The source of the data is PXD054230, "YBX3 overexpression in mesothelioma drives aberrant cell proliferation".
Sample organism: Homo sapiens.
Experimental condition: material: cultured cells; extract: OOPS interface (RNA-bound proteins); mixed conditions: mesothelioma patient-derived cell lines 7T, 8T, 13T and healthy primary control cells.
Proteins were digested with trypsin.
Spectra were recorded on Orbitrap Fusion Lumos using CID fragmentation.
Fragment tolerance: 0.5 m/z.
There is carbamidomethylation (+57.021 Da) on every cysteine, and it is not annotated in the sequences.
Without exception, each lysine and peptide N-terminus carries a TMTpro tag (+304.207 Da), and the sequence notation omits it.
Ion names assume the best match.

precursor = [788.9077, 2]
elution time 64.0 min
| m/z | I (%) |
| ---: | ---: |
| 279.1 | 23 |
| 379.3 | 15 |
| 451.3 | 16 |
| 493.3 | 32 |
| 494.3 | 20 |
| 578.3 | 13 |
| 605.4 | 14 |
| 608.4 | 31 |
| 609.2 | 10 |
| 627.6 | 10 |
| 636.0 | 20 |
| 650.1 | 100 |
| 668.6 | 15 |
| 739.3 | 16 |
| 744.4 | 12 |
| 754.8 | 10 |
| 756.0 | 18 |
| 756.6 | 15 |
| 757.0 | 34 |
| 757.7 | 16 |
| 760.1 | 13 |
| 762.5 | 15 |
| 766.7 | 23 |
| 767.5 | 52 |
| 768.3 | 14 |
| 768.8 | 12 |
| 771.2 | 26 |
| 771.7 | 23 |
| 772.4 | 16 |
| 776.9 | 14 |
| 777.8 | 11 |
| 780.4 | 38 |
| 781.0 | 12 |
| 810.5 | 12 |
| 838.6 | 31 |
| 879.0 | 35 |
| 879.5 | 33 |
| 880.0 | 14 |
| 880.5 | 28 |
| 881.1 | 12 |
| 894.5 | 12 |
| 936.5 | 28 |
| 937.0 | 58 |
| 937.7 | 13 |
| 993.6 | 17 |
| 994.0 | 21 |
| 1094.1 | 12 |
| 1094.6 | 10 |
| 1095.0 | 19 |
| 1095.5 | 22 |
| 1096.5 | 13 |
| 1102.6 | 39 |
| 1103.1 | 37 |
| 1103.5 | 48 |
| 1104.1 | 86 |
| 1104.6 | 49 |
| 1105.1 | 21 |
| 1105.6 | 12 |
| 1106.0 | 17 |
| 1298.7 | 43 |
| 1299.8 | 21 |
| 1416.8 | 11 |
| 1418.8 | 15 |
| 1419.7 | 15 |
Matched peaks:
y2 +PY: 279.1
y6: 739.3
y7 +A: 810.5
b3 +HII: 668.6
b4 +V: 767.5
b5 +A: 838.6
b9: 1298.7
b9^2: 650.1
precursor-H2O^2: 780.4
b9+i: 1299.8
Candidate: HIIVACEGNPY (prob. 25%)